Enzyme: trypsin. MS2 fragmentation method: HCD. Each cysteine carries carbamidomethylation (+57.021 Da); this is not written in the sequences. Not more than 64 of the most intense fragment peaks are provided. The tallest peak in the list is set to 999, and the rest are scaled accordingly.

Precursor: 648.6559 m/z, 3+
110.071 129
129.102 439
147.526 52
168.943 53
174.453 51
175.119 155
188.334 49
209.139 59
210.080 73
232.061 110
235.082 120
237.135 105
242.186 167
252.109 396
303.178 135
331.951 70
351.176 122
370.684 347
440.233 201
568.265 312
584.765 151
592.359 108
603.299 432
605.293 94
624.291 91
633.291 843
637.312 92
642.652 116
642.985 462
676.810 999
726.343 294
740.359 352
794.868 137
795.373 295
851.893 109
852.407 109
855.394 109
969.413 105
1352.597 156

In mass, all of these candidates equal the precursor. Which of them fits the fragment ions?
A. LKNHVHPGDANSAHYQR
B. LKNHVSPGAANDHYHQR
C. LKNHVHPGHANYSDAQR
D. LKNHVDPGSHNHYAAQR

The peptide is LKNHVSPGAANDHYHQR (B).

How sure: 99%
Labelled peaks:
175.119 → y1
303.178 → y2
440.233 → y3
603.299 → y4
740.359 → y5
370.684 → y5²⁺
855.394 → y6
584.765 → y10²⁺
633.291 → y11²⁺
1352.597 → y12
676.810 → y12²⁺
726.343 → y13²⁺
794.868 → y14²⁺
851.893 → y15²⁺
568.265 → y15³⁺
242.186 → b2
592.359 → b5
624.291 → y11-H2O²⁺
642.652 → prec-H2O³⁺
642.985 → prec-NH3³⁺
209.139 → internal HV-CO
237.135 → internal HV
252.109 → internal NH
351.176 → internal NHV
110.071 → immonium H